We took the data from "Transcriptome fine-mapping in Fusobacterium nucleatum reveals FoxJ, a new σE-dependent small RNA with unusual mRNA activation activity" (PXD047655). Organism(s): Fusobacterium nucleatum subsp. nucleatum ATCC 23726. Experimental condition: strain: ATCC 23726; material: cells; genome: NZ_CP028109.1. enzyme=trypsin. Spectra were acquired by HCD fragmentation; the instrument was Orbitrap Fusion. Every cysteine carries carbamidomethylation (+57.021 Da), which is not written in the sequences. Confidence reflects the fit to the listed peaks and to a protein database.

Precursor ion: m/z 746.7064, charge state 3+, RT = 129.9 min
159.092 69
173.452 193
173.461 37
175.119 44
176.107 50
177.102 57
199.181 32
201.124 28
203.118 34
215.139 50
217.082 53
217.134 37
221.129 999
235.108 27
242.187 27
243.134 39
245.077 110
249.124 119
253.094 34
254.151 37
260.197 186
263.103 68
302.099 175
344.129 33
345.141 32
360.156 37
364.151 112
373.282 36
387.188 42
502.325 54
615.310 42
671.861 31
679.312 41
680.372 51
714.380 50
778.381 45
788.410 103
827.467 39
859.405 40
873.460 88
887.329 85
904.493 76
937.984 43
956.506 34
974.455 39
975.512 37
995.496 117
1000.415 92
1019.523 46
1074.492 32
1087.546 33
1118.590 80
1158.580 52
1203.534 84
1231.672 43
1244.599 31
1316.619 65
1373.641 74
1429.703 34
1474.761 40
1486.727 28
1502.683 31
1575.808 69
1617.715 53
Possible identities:
#1 TFDEGITDQIVDRMDEILK (99%)
Elemental formula: C96H156N24O35S | Calculated monoisotopic mass: 2237.0886 Da | Backbone bonds with an ion: 13 of 18 | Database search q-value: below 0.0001 | Source protein: Amidohydrolase (HMPREF0397_0234, D5RAJ9) | Protein positions: 262-280 | Organism: Fusobacterium nucleatum | Order not fixed by the main ion series: T1-F2, G5-I6, R13-D15, L18-K19
Annotation: 215.139 is internal IT, 217.082 is internal TD, 221.129 is a2+, 235.108 is internal FD-CO, 242.187 is y2-H2O+, 243.134 is internal EI, 245.077 is internal DE, 249.124 is b2+, 260.197 is y2+, 263.103 is internal FD, 302.099 is internal DEG, 345.141 is internal TDQ, 364.151 is b3+, 373.282 is y3+, 387.188 is internal GITD, 502.325 is y4+, 671.861 is y11-NH3++, 680.372 is y11++, 788.410 is y13++, 873.460 is y15++, 904.493 is y7+, 937.984 is y16++, 995.496 is y17++, 1019.523 is y8+, 1118.590 is y9+, 1231.672 is y10+, 1474.761 is y12+, 1575.808 is y13+